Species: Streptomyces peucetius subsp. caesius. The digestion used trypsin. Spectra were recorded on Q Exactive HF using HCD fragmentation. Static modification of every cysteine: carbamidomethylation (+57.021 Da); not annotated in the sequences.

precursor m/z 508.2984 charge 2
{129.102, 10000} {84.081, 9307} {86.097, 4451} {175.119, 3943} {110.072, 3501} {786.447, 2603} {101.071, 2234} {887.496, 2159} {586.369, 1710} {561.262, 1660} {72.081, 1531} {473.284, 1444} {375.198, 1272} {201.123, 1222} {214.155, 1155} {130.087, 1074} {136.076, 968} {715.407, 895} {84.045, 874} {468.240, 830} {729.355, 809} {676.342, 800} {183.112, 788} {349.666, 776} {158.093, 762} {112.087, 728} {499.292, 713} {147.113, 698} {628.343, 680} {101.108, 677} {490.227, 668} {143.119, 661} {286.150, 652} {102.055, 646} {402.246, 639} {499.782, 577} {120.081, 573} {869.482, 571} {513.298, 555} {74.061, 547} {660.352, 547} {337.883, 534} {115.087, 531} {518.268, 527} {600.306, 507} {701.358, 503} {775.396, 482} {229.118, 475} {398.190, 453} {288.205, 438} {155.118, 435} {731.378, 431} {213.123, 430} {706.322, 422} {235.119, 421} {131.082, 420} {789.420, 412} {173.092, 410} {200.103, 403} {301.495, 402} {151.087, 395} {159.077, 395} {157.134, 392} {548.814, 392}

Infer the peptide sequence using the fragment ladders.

The precursor m/z of 508.2984 at charge 2+ translates to a neutral mass of 1014.582 Da.

The y series is read from the C-terminus and starts from water plus a proton (19.018):
y1 175.119: +156.101 = R
y? 402.246: +227.127 = tentatively A + R, or L/I + N, or Q + V, order unknown
y? 473.284: +71.038 = A
y? 586.369: +113.085 = L/I
y? 715.407: +129.038 = E
y? 786.447: +71.040 = A
y? 887.496: +101.049 = T
End of the y ladder to MH+: 128.09 = K

What the steps support is KTAELA[gap 227.127]R; they leave the rest open. I and L are not distinguished.

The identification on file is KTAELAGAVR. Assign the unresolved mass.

227.127: GAV, 227.127 by calculation
Calculated mass 1014.582 Da; observed 1014.582 Da.

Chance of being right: 0.99
Fragment assignments:
Imm-K-NH3: 84.08
Imm-L/I: 86.10
y1: 175.12
y8: 786.45
y9: 887.50
y6: 586.37
Imm-V: 72.08
y5: 473.28
y7: 715.41
Imm-E-H2O: 84.05
y1-NH3: 158.09
Imm-R-NH3: 112.09
precursor-H2O++: 499.29
a1: 101.11
Imm-E: 102.06
y4: 402.25
precursor-NH3++: 499.78
y9-H2O: 869.48
Imm-T: 74.06
b2-NH3: 213.12
int AGA: 200.10